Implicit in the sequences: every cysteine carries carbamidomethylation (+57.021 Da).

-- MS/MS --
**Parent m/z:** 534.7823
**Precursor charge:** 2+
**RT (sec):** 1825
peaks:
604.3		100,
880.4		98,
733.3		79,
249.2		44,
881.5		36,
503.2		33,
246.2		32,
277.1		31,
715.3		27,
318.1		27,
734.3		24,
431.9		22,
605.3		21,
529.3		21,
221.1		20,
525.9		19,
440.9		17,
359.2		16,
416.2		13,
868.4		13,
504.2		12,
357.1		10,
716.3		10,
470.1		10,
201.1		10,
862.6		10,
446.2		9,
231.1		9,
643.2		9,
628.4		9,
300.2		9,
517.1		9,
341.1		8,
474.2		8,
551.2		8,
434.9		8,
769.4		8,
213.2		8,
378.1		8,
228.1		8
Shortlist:
* STFETGSIVK | high
Mods: none | Mass error: +0.1 ppm | Explained intensity: 65% | Organism: Bacillus subtilis | Order taken from the database: S1-T2, V9-K10
Annotation:
* 228.1 = y2-H2O
* 246.2 = y2
* 318.1 = b3-H2O
* 341.1 = y3-H2O
* 359.2 = y3
* 440.9 = y8^2
* 446.2 = y4
* 503.2 = y5
* 504.2 = y5 13C
* 525.9 = precursor-H2O^2
* 604.3 = y6
* 605.3 = y6 13C
* 715.3 = y7-H2O
* 733.3 = y7
* 734.3 = y7 13C
* 880.4 = y8
* 881.5 = y8 13C

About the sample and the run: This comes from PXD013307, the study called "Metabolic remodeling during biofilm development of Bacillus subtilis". Sample: Bacillus subtilis subsp. subtilis NCIB 3610 = ATCC 6051 = DSM 10. Sample conditions: strain: NCIB 3610; material: pellicle biofilm cells; time: 32 h. The proteins were cleaved with trypsin. Fragmentation: HCD. Expect fragment mass errors of up to 0.5 m/z.